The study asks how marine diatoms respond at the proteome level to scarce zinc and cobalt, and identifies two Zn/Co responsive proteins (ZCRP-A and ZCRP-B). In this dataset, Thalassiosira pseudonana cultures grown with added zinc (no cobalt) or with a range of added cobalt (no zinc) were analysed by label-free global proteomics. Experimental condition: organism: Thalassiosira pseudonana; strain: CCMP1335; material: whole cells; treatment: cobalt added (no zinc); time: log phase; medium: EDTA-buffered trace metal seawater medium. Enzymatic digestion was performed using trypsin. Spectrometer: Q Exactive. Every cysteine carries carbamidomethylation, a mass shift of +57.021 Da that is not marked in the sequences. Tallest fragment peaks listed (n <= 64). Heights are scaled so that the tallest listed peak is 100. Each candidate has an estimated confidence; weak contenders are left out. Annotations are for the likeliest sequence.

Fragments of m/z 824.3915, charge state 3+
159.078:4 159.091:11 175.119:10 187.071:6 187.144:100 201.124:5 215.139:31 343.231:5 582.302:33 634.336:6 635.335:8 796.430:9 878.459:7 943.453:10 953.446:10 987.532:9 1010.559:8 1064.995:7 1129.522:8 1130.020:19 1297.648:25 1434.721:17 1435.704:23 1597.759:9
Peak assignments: 159.078: int(EG-CO), 159.091: Imm-W, 175.119: y1, 187.071: int(EG), 187.144: a2, 215.139: b2, 582.302: y4, 796.430: y6, 1010.559: y8, 1297.648: y11, 1434.721: y12, 1597.759: y13
Possible sequences:
1. TLEGWMGVYHGDDTLTLPFYR (confidence 90%)
Mods: none; Chemical formula: C114H163N27O33S; Precursor error: -4.1 ppm; Bond coverage: 8 of 20; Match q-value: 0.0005; Protein: Uncharacterized protein (THAPSDRAFT_22483, B8C0M3); Protein positions: 425-445